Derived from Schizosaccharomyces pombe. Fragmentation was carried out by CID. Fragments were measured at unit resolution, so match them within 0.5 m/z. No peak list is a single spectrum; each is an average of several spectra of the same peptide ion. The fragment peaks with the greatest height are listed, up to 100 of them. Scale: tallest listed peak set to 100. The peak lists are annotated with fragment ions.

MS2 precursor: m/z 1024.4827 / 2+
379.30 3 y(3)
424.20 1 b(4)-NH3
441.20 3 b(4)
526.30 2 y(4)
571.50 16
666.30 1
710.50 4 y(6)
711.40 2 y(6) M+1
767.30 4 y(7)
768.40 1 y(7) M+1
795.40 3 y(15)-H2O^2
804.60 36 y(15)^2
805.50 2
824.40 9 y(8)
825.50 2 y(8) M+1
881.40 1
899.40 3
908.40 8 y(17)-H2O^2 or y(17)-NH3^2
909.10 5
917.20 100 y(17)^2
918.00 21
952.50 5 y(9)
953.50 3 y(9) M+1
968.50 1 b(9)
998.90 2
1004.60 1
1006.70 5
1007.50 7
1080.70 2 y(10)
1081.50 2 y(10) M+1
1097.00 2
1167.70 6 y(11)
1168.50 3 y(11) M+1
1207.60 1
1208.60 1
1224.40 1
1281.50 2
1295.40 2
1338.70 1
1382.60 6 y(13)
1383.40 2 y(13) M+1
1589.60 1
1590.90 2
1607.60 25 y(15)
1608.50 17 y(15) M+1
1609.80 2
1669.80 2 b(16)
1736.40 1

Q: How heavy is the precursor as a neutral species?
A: That works out to 2046.951 Da: (m/z − 1.00728) × 2.

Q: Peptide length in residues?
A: 19 residues in total.

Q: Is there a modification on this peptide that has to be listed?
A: Modifications to report: none.

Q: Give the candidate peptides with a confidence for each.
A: TNPQPQSQSQQGGPSFGFR, 0.99

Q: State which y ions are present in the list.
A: y3, y4, y6, y7, y8, y9, y10, y11, y13, y15 and y17.

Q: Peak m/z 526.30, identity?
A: m/z 526.30 is labelled y(4), which refers to the last 4 residues (FGFR), charge 1+.